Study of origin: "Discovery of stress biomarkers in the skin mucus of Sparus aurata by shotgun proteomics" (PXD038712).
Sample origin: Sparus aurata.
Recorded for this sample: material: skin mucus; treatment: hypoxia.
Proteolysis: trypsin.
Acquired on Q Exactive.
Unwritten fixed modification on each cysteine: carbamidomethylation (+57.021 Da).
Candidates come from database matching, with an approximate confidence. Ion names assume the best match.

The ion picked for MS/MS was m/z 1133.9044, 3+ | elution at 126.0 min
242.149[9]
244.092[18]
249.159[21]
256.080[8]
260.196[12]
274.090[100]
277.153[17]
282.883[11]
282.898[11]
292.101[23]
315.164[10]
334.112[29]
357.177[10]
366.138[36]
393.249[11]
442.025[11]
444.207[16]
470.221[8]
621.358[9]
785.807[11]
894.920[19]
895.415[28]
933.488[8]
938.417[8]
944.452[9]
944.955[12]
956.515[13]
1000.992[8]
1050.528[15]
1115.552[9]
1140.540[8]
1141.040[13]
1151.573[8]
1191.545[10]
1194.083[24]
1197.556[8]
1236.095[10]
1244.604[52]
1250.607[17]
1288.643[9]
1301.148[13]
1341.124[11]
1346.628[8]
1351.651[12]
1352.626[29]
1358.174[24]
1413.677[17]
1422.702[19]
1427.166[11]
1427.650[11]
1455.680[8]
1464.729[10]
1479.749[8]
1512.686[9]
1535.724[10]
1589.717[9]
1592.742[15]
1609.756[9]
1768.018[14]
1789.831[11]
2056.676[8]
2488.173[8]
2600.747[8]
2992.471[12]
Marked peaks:
| m/z | ion |
|---|---|
| 1244.604 | y22^2+ |
| 895.415 | y15^2+ M+1 |
| 1358.174 | y24^2+ |
| 1194.083 | y21^2+ |
| 894.920 | y15^2+ |
| 1413.677 | y25-17^2+ |
| 444.207 | b4 |
| 1050.528 | y18^2+ |
| 1301.148 | y23^2+ |
| 944.955 | y16^2+ M+1 |
| 393.249 | y3 |
| 315.164 | b3 |
| 1236.095 | y22-17^2+ |
| 357.177 | internal NEL |
| 1191.545 | y10 |
| 621.358 | y5 |
| 944.452 | y16^2+ |
| 1000.992 | y17^2+ |
Ranked matches: {"TVNELQNLTSAEVIVPRDQTPDENDEVFVK": "90%"}
Mods: none
Elemental formula: C146H235N39O54
Precursor mass error: +2.1 ppm
Bond coverage: 13 of 29
Order not fixed by the main ion series: T1-N3, L5-Q6, S10-E12, P16-T20, P21-D25, E26-V27, F28-K30